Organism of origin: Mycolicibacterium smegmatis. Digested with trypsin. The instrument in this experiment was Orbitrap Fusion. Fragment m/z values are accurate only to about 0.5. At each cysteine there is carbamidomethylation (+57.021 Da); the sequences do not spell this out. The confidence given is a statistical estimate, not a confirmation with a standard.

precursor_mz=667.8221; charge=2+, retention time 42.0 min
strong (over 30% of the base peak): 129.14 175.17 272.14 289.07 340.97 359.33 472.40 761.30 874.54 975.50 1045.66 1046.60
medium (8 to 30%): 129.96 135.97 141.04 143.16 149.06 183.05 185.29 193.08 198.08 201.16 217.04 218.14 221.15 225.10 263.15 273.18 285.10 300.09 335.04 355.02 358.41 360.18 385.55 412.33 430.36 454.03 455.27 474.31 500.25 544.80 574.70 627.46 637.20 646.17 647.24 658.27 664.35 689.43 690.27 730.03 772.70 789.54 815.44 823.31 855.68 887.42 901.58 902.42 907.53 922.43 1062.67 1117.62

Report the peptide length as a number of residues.
The peptide is 13 residues long.

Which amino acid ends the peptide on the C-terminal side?
Arginine, written R.

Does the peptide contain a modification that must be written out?
No.

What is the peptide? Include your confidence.
GCAATLDGSDVIR
Estimated confidence: 99%

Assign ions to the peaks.
175.17 [y1+], 761.30 [y7+], 874.54 [y8+], 975.50 [y9+], 1046.60 [y10+], 1117.62 [y11+], 218.14 [b2+], 289.07 [b3+], 360.18 [b4+], 689.43 [b7+], 815.44 [b9-H2O+]

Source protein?
Porphobilinogen deaminase (hemC, A0QR18), residues 269 to 281.

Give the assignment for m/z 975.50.
m/z 975.50: y9+, the last 9 residues (TLDGSDVIR), charge 1+.